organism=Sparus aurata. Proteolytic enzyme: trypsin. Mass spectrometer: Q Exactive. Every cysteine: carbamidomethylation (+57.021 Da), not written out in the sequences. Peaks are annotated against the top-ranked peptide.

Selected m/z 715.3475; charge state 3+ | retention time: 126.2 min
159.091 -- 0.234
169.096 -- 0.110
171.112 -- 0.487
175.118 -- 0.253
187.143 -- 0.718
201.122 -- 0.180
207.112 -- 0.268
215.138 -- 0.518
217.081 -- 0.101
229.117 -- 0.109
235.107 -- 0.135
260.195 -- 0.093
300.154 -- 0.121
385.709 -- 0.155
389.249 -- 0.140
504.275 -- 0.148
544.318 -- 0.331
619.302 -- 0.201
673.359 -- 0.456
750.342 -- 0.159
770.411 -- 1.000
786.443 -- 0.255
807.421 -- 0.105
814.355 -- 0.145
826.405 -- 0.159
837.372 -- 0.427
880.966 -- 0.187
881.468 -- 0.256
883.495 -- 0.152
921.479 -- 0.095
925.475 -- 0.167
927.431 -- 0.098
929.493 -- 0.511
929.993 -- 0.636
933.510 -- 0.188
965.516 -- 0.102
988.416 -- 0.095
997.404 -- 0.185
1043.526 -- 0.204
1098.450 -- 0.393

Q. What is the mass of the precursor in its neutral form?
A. 2143.021 Da, i.e. (m/z − 1.00728) × 3.

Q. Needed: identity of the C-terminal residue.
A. R (arginine).

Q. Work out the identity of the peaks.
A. y7 770.411, y6 673.359, y5 544.318, a2 207.112, y1 175.118, y9 1043.526, y7^2 385.709, y8 883.495, b7 814.355, b2 235.107, b9 988.416

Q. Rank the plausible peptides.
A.
  SFSEVTYSSLCLPENIAAR, 0.99

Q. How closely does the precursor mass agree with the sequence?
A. A theoretical m/z of 715.3491 puts the error at -2.3 ppm.

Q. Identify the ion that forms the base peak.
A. For m/z 770.411, the assignment is y7: the last 7 residues (PENIAAR), charge 1+.

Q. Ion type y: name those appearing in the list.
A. y1, y5, y6, y7, y8 and y9.

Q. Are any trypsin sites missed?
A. None were missed.